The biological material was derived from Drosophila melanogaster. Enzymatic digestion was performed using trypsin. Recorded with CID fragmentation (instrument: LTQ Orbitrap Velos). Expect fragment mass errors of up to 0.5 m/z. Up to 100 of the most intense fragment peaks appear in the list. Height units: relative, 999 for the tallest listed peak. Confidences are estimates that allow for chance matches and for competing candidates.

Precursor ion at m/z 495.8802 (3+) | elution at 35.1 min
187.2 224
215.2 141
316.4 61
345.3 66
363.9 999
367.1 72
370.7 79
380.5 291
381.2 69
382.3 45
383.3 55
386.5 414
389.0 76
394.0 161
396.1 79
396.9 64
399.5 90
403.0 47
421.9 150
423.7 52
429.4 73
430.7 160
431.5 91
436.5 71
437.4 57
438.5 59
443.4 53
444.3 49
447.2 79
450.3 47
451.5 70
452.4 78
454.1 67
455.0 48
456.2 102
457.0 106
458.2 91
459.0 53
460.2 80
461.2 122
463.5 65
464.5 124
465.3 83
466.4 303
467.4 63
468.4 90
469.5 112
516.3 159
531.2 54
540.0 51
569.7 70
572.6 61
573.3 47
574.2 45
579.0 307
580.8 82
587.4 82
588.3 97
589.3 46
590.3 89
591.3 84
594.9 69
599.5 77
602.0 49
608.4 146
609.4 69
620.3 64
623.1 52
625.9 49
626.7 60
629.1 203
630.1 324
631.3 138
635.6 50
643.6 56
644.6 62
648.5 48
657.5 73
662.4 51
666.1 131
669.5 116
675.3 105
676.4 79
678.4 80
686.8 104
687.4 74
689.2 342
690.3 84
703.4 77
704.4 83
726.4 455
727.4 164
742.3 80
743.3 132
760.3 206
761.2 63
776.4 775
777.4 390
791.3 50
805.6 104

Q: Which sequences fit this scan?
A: NDTDQDAPYYQR (99%)

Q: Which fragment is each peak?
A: 363.9 -> y5^2 | 399.5 -> y6^2 | 457.0 -> y7^2 | 466.4 -> y3 | 467.4 -> y3 13C | 686.8 -> y11^2 | 689.2 -> b6 | 690.3 -> b6 13C | 726.4 -> y5 | 727.4 -> y5 13C | 742.3 -> b7-18 | 760.3 -> b7 | 761.2 -> b7 13C

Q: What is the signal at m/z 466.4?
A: The m/z 466.4 peak is y3, meaning the last 3 residues (YQR), charge 1+.

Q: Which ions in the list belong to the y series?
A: y3, y5, y6, y7 and y11.

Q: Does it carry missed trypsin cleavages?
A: None were missed.